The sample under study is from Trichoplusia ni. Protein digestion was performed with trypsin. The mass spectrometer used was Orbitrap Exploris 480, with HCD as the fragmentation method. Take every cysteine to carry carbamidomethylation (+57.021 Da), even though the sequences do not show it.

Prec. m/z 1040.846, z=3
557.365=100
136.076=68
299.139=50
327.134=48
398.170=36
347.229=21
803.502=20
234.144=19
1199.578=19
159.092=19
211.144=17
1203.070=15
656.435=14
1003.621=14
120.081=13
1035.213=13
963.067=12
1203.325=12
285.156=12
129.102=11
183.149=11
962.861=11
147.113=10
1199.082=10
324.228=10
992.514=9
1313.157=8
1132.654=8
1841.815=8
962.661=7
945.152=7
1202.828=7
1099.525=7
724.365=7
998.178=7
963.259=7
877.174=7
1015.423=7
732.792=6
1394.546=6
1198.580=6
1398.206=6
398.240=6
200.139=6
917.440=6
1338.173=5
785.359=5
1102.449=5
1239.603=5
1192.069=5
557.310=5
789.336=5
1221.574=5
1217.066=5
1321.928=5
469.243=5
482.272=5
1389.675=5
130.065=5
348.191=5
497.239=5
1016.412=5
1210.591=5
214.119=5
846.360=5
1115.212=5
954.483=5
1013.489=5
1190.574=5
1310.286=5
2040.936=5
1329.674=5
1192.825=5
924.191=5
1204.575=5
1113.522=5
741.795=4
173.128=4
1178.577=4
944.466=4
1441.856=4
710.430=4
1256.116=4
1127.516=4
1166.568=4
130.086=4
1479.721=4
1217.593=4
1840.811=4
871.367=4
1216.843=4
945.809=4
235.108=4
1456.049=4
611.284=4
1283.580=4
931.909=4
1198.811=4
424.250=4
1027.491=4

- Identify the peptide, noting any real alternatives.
  * YYAVNIPLRDGMDDDSYESIFVPIISK (confident, 99%)

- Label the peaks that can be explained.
  120.08 imm(F) | 129.10 y1-H2O+ | 130.09 y1-NH3+ | 136.08 imm(Y) | 147.11 y1+ | 183.15 internal IP-CO | 211.14 internal IP | 214.12 internal VN | 234.14 y2+ | 235.11 internal YA | 285.16 internal AVN | 299.14 a2+ | 324.23 internal IPL | 327.13 b2+ | 347.23 y3+ | 348.19 internal SIF | 398.17 b3+ | 398.24 internal AVNI | 469.24 a4+ | 482.27 internal PLRD | 497.24 b4+ | 557.37 y5+ | 611.28 b5+ | 656.44 y6+ | 724.37 b6+ | 803.50 y7+ | 1003.62 y9+ | 1132.65 y10+ | 1190.57 y21-NH3++ | 1199.08 y21++ | 1199.58 y21++ iso1

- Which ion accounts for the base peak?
  m/z 557.365 = y5+; the last 5 residues (PIISK), charge 1+.

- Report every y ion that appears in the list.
  y1, y2, y3, y5, y6, y7, y9, y10 and y21.

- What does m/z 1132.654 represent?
  mz=1132.654; ion=y10+; description=the last 10 residues (ESIFVPIISK), charge 1+